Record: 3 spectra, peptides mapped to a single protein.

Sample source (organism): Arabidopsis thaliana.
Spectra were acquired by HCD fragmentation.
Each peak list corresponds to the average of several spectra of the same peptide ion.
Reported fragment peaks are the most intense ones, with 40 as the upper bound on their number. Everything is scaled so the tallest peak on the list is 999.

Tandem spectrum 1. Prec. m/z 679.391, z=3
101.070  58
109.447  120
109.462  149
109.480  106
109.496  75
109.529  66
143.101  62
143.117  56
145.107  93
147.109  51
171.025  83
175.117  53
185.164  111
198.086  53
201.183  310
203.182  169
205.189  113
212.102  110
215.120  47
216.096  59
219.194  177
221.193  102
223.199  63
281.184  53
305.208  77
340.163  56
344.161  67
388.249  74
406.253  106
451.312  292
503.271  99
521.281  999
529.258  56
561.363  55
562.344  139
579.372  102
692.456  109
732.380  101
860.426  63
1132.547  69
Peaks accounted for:
ion	m/z
y1	451.312
y2	579.372
y3	692.456
b1	406.253
b2	521.281
b4	732.380
b5	860.426
b8	1132.547
y2-18	561.363
y2-17	562.344
b2-18	503.271
internal NT-18	198.086
internal PN	212.102
internal NT	216.096
internal PNQ	340.163
immonium Q	101.070
intact tag	305.208
Peptide: (itraq8)-TDPNQNTGIVIQK(itraq8)
P(correct): 0.99

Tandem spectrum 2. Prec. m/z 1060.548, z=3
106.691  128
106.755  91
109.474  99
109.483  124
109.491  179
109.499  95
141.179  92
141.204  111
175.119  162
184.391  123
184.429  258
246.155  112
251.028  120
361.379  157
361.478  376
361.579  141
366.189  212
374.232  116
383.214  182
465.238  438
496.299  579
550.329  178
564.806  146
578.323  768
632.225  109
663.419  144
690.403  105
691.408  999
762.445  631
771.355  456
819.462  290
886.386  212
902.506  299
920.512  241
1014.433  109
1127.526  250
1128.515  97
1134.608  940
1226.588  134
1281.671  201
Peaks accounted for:
ion	m/z
y1	175.119
y2	246.155
y3	383.214
y4	496.299
y6	771.355
y7	886.386
y8	1014.433
y9	1127.526
y10	1226.588
b1	465.238
b2	578.323
b3	691.408
b4	762.445
b5	819.462
b6	920.512
b8	1134.608
b9	1281.671
y3-17	366.189
b6-18	902.506
a2	550.329
a3	663.419
y9 isotope	1128.515
Peptide: (itraq8)-C(cam)LIAGTVDFIFGNAAVVLQDC(cam)DIHAR
P(correct): 0.99

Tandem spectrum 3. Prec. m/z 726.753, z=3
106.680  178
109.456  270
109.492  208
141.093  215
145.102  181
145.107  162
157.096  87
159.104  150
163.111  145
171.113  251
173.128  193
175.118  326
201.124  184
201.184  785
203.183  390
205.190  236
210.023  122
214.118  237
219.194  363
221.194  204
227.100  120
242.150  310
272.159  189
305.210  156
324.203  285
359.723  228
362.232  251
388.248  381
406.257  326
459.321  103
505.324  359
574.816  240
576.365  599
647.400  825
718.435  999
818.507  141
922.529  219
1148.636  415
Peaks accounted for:
ion	m/z
y1	175.118
y5	922.529
y7	1148.636
y7^2+	574.816
b1	406.257
b2	505.324
b3	576.365
b4	647.400
b5	718.435
internal AAA	214.118
internal VAA	242.150
intact tag	305.210
Peptide: (itraq8)-TVAAAVAAAPENSNK(itraq8)R
P(correct): 0.99

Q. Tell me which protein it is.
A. Pectinesterase/pectinesterase inhibitor 3 (PME3, O49006).

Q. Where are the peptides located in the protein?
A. TVAAAVAAAPENSNKR (294-309), CLIAGTVDFIFGNAAVVLQDCDIHAR (423-448), TDPNQNTGIVIQK (464-476).

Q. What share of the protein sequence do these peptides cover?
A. 55/592 residues (9%).